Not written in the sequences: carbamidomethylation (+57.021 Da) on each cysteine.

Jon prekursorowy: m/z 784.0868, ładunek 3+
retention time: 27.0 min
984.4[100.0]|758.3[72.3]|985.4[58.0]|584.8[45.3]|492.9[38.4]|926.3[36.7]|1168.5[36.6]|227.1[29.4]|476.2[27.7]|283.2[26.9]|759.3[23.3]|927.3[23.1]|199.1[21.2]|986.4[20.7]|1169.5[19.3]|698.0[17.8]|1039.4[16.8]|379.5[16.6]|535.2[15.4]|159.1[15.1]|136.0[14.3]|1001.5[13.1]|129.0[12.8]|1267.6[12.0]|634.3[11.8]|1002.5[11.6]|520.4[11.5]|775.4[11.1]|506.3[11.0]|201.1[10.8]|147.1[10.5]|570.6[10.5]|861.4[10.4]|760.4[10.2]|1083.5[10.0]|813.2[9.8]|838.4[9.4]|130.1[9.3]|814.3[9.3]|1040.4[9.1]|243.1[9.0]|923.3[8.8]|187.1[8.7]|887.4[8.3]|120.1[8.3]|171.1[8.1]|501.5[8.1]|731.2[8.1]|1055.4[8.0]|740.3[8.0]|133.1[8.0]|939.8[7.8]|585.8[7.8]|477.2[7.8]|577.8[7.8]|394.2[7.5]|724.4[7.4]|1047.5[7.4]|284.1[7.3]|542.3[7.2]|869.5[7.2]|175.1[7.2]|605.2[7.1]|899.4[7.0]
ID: GNIHIYDIIEVVPEPGKPMTK (0.99)
Molecular formula: C107H172N26O31S | Calculated monoisotopic mass: 2349.2403 Da | Intensity explained: 61% | From protein: Cleavage and polyadenylation specificity factor subunit 1 (Cpsf160, Q9V726) | Residues: 1150-1170 | Organism: Drosophila melanogaster
Peak labels:
* 129.0 = y1-H2O
* 136.0 = immonium Y
* 147.1 = y1
* 476.2 = y4
* 477.2 = y4 isotope
* 492.9 = y9^2+
* 520.4 = b9^2+
* 535.2 = b5
* 542.3 = y10^2+
* 584.8 = b10^2+
* 634.3 = b11^2+
* 740.3 = y7-H2O
* 758.3 = y7
* 759.3 = y7 isotope
* 813.2 = b7
* 887.4 = y8
* 899.4 = y16-H2O^2+
* 926.3 = b8
* 927.3 = b8 isotope
* 984.4 = y9
* 985.4 = y9 isotope
* 1039.4 = b9
* 1040.4 = b9 isotope
* 1083.5 = y10
* 1168.5 = b10
* 1169.5 = b10 isotope
* 1267.6 = b11

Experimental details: Species in the dataset: Drosophila melanogaster and Homo sapiens. The digestion used trypsin. MS instrument: Orbitrap Fusion. Low-resolution MS/MS; allow 0.5 m/z on fragment masses.